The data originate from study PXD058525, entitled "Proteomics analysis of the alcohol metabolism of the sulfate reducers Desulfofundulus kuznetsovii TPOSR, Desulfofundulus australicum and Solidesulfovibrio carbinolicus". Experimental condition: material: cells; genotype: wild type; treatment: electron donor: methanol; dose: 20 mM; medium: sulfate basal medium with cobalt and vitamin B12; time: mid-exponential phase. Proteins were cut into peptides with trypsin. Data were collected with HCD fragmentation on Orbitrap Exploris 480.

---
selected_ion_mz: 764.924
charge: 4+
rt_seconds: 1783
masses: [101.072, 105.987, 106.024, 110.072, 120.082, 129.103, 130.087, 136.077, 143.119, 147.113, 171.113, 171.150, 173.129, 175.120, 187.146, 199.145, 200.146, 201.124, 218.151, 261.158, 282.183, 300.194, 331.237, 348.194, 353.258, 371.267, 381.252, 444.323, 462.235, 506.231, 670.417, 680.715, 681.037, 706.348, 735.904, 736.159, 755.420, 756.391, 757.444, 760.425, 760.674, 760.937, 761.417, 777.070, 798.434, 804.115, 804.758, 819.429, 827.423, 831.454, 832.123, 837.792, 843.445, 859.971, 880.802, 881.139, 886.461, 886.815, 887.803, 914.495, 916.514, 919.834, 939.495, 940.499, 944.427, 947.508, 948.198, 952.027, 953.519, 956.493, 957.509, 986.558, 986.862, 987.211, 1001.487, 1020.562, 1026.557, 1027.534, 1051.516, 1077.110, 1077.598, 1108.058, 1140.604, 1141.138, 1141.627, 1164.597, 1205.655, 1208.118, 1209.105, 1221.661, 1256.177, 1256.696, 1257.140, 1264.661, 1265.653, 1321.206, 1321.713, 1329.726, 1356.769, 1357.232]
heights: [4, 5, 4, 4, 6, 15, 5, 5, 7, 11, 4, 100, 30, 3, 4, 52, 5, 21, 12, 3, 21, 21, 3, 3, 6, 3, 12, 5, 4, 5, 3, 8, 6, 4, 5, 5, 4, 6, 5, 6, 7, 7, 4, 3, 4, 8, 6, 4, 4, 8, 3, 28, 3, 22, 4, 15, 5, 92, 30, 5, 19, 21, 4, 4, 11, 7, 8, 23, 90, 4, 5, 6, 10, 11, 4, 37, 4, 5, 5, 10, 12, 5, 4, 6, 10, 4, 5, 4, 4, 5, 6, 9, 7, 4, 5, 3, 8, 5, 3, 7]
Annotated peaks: 147.11 -> y1, 218.15 -> y2, 331.24 -> y3, 444.32 -> y4, 670.42 -> y6, 757.44 -> y7, 831.45 -> y15 2+, 859.97 -> y16 2+, 916.51 -> y17 2+, 952.03 -> y18 2+, 1020.56 -> y19 2+, 680.72 -> y19 3+, 1077.11 -> y20 2+, 1141.14 -> y21 2+, 1205.66 -> y22 2+, 804.12 -> y22 3+, 1256.18 -> y23 2+, 837.79 -> y23 3+, 1329.73 -> y24 2+, 886.82 -> y24 3+, 919.83 -> y25 3+, 953.52 -> y26 3+, 986.56 -> y27 3+, 199.15 -> b2, 300.19 -> b3, 129.10 -> y1-H2O, 130.09 -> y1-NH3, 201.12 -> y2-NH3, 1321.21 -> y24-NH3 2+, 282.18 -> b3-H2O, 381.25 -> b4-H2O, 886.46 -> b8-H2O, 1321.71 -> b12-NH3, 1141.63 -> b21-H2O 2+, 171.15 -> a2, 760.43 -> precursor-H2O 4+, 760.67 -> precursor-NH3 4+, 143.12 -> int LG-CO, 171.11 -> int LG, 348.19 -> int TVF, 506.23 -> int FTEQ, 101.07 -> immonium Q, 110.07 -> immonium H, 120.08 -> immonium F, 200.15 -> b2 isotope
Shortlist:
  VVTVFTEQIHALGPATRHENVSPELLAK (99%)
Chemical formula: C137H222N38O41
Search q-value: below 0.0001
Protein: Hydrogenase iron-sulfur subunit (C3Y92_00570, A0A4P6HF81)
Residues whose order the peaks leave open: P14-V21, P23-E24